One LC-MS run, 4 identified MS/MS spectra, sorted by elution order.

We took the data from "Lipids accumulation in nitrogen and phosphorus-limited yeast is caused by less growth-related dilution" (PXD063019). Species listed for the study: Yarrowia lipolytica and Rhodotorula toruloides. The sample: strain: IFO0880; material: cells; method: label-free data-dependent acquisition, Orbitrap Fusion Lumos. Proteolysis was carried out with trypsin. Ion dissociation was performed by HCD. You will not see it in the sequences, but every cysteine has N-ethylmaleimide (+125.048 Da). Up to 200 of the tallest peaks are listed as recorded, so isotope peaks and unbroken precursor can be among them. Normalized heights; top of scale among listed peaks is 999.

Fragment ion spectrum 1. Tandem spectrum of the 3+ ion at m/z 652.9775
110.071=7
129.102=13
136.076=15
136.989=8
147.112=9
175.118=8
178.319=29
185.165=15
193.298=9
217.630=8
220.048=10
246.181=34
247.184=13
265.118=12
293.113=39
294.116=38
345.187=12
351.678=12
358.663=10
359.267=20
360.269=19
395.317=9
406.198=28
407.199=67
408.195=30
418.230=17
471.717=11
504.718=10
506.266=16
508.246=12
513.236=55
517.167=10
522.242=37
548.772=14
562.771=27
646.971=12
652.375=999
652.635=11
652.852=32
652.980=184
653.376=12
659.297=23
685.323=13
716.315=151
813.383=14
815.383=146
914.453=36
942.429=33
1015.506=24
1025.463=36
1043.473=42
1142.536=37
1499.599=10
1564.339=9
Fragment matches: y1+ +R at 175.118, y5+ at 659.297, y6+ +G at 716.315, y6++ at 358.663, y7+ +V at 815.383, y7++ at 408.195, y8+ +V at 914.453, y9+ +T at 1015.506, y9++ at 508.246, b3+ +STR at 345.187, b6+ +PNE at 685.323, b7+ +Q at 813.383, b7++ at 407.199, b8+ +E at 942.429, b8++ at 471.717, b9+ +T at 1043.473, b9++ at 522.242, b10+ +V at 1142.536, b9-H2O+ at 1025.463, b9-H2O++ at 513.236, b10-H2O++ at 562.771, precursor-H2O+++ at 646.971, precursor+++ at 652.980, immonium H at 110.071
Sequences that fit:
1) STRPNEQETVVGSMHER, probability 0.99
PTMs: none; Elemental formula: C78H129N27O30S; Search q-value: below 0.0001; Termini: one end was not made by the enzyme

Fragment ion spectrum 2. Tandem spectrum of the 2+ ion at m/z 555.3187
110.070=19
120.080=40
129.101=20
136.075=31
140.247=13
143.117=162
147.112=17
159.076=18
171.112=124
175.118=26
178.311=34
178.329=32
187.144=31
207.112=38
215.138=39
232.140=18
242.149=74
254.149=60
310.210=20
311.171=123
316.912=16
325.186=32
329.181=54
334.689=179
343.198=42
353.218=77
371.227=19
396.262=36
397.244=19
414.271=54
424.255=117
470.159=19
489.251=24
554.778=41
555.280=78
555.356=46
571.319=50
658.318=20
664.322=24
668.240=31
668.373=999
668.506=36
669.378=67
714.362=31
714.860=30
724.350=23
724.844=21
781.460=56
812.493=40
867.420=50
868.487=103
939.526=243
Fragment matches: y1+ +R at 175.118, y2+ +G at 232.140, y5+ +PLE at 571.319, y6+ +P at 668.373, y6++ at 334.689, y7+ +L at 781.460, y8+ +S at 868.487, y9+ +A at 939.526, b2+ +AV at 171.112, b3+ +A at 242.149, b4+ +S at 329.181, b4-H2O+ at 311.171, b5-H2O+ at 424.255, a2+ at 143.117, int. AS at 159.076, int. VASL at 371.227, y6+ iso1 at 669.378
Sequences that fit:
1) AVASLPPLEGR, probability 0.99
PTMs: none; Elemental formula: C49H84N14O15; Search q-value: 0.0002; Termini: one end was not made by the enzyme

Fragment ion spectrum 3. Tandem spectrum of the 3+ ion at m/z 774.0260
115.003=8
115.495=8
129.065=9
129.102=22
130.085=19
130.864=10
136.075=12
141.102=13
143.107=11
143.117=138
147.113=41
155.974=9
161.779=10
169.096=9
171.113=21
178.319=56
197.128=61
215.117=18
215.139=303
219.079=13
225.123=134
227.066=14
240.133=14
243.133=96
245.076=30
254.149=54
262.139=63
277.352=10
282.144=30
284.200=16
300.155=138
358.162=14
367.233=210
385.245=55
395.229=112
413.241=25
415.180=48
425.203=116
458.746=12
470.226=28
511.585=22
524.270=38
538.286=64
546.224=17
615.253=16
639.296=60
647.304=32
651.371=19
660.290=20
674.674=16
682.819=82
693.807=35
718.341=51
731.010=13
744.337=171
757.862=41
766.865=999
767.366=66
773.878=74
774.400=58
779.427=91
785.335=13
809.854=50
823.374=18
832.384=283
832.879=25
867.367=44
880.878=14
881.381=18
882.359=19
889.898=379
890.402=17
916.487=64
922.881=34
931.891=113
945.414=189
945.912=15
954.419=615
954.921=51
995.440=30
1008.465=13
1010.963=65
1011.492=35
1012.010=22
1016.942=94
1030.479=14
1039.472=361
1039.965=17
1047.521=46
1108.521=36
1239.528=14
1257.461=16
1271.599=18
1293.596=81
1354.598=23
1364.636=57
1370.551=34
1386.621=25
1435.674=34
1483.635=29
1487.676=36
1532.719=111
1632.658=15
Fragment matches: y1+ +K at 147.113, y2+ +D at 262.139, y3+ +Y at 425.203, y4+ +I at 538.286, y5+ +I at 651.371, y7+ +GA at 779.427, y8+ +H at 916.487, y8++ at 458.746, y9+ +M at 1047.521, y9++ at 524.270, y13++ at 757.862, b2+ +EL at 243.133, b3+ +G at 300.155, b4+ +I at 413.241, y1-H2O+ at 129.102, y1-NH3+ at 130.085, b2-H2O+ at 225.123, b3-H2O+ at 282.144, b4-H2O+ at 395.229, b6-H2O+ at 639.296, b9-H2O+ at 954.419, a2+ at 215.139, a4+ at 385.245, int. PAA at 240.133, int. IED at 358.162, int. GIED at 415.180, immonium Y at 136.075
Sequences that fit:
1) ELGIEDM[+15.9949]PAACMHGAIIYDK at M+2, probability 0.98
PTMs: oxidation on M7; Elemental formula: C100H156N24O33S3; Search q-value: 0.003

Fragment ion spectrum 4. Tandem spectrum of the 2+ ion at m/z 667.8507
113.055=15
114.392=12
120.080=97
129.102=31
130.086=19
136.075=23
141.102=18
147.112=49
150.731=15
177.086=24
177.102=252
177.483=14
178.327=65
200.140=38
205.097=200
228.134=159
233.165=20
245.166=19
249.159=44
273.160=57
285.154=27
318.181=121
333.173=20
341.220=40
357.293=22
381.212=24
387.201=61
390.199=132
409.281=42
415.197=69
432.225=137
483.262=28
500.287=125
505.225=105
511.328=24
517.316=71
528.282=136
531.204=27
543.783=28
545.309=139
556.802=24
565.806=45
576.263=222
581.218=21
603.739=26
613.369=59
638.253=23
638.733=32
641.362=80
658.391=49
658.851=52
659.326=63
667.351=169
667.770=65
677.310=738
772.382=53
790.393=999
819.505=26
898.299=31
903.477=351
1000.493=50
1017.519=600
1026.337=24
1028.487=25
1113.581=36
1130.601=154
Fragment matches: y1+ +K at 147.112, y3+ +GE at 333.173, y4+ +G at 390.199, y5+ +D at 505.225, y6+ +A at 576.263, y7+ +T at 677.310, y8+ +L at 790.393, y9+ +L at 903.477, y10+ +N at 1017.519, y11+ +L at 1130.601, y11++ at 565.806, b2+ +GF at 205.097, b3+ +L at 318.181, b4+ +N at 432.225, b5+ +L at 545.309, b6+ +L at 658.391, y1-H2O+ at 129.102, y1-NH3+ at 130.086, y8-H2O+ at 772.382, y10-NH3+ at 1000.493, y11-NH3+ at 1113.581, y11-H2O++ at 556.802, b4-NH3+ at 415.197, b5-NH3+ at 528.282, b6-NH3+ at 641.362, a2+ at 177.102, a5+ at 517.316, precursor-H2O++ at 658.851, int. LN-CO at 200.140, int. LN at 228.134, int. LNL at 341.220, immonium F at 120.080
Sequences that fit:
1) GFLNLLTADGGEK, probability 0.99
PTMs: none; Elemental formula: C59H95N15O20; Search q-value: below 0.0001; Termini: one end was not made by the enzyme